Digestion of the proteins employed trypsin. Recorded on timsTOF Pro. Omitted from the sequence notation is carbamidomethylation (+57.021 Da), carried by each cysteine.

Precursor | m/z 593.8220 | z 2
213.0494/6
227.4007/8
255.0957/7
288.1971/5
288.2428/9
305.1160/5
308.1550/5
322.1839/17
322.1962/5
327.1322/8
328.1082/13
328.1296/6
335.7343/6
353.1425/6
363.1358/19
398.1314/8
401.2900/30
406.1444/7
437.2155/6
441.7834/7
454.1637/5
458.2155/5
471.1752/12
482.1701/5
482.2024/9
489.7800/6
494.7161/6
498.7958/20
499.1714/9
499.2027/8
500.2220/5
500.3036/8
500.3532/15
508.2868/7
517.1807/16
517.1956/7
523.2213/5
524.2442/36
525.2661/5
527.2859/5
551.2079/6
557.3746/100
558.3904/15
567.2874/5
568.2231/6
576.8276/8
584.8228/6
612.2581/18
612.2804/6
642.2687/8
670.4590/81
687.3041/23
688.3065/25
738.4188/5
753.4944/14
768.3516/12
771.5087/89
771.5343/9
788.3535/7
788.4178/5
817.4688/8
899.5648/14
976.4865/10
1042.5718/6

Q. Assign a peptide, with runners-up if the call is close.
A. GDDQTLGVLLR (confidence 99%)

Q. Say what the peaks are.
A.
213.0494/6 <?>
227.4007/8 <?>
255.0957/7 <?>
288.1971/5 <?>
288.2428/9 <?>
305.1160/5 <?>
308.1550/5 <?>
322.1839/17 <?>
322.1962/5 <?>
327.1322/8 <?>
328.1082/13 <?>
328.1296/6 <?>
335.7343/6 <y6++>
353.1425/6 <?>
363.1358/19 <?>
398.1314/8 <b4-H2O>
401.2900/30 <y3>
406.1444/7 <?>
437.2155/6 <?>
441.7834/7 <?>
454.1637/5 <?>
458.2155/5 <?>
471.1752/12 <?>
482.1701/5 <?>
482.2024/9 <?>
489.7800/6 <?>
494.7161/6 <?>
498.7958/20 <y9-H2O++>
499.1714/9 <b5-H2O>
499.2027/8 <?>
500.2220/5 <?>
500.3036/8 <?>
500.3532/15 <y4>
508.2868/7 <?>
517.1807/16 <?>
517.1956/7 <b5>
523.2213/5 <?>
524.2442/36 <?>
525.2661/5 <?>
527.2859/5 <?>
551.2079/6 <?>
557.3746/100 <y5>
558.3904/15 <?>
567.2874/5 <?>
568.2231/6 <?>
576.8276/8 <?>
584.8228/6 <precursor-H2O++>
612.2581/18 <b6-H2O>
612.2804/6 <?>
642.2687/8 <?>
670.4590/81 <y6>
687.3041/23 <b7>
688.3065/25 <?>
738.4188/5 <?>
753.4944/14 <y7-H2O>
768.3516/12 <b8-H2O>
771.5087/89 <y7>
771.5343/9 <?>
788.3535/7 <?>
788.4178/5 <?>
817.4688/8 <?>
899.5648/14 <y8>
976.4865/10 <?>
1042.5718/6 <?>

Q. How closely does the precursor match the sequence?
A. Calculation gives m/z 593.8250, hence an error of -5.0 ppm.

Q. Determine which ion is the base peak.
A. m/z 557.3746 is due to y5, that is, the last 5 residues (GVLLR), charge 1+.

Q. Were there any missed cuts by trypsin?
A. Count: 0.

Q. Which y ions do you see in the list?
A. y3, y4, y5, y6, y7 and y8.